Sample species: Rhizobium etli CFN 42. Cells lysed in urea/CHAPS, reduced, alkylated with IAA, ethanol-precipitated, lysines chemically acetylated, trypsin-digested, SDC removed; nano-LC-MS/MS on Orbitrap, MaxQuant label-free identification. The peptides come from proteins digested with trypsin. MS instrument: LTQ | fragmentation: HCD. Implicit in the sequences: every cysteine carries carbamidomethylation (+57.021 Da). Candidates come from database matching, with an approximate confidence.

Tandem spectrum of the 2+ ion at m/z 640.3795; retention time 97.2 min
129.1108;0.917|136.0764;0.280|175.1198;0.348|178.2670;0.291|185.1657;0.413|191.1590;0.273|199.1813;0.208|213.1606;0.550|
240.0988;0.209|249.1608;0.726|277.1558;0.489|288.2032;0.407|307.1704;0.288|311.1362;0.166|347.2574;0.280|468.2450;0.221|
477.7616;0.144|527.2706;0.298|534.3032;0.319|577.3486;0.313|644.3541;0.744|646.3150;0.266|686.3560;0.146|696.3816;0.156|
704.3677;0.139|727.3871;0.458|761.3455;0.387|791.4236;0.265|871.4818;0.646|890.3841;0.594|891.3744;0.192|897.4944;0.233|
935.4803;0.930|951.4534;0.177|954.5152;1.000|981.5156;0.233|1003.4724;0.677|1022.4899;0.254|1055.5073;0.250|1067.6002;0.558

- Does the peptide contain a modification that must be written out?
  No modification to report.

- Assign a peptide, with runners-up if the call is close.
  VLIGGLSLGGTHR
Confidence: secure, 99%

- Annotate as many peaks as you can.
  175.1198 → y1
185.1657 → a2
213.1606 → b2
477.7616 → y10²⁺
527.2706 → y5
534.3032 → y11²⁺
727.3871 → y7
897.4944 → y9
954.5152 → y10
1067.6002 → y11

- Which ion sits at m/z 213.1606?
  It is b2 at m/z 213.1606: the first 2 residues (VL), charge 1+.

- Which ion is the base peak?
  Assignment for m/z 954.5152: y10, i.e. the last 10 residues (GGLSLGGTHR), charge 1+.